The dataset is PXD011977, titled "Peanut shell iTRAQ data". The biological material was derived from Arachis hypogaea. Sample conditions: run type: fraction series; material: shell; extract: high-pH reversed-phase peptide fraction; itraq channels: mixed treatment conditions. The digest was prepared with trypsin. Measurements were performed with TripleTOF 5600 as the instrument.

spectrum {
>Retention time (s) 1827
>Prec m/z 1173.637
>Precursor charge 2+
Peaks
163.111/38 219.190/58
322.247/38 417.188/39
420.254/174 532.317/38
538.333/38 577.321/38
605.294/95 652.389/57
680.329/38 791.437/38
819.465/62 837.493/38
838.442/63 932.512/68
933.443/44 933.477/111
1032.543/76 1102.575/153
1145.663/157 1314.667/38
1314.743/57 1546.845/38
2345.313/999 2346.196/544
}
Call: (+304.21)-DGQTLNVLVTYDANSK(+304.21)
Confidence in the match: high
Alternative assignments: none
Calculated monoisotopic mass: 2345.2688 Da | Share of listed intensity explained: 25% | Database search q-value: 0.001 | Observed mass: 2345.259 Da | Order not fixed by the main ion series: D1-L5, T10-Y11, D12-A13, N14-K16
Explained peaks:
577.32: a3
652.39: y3
819.47: b5
838.44: y5
933.48: b6
1032.54: b7
1102.58: y7
1145.66: b8
1314.74: y9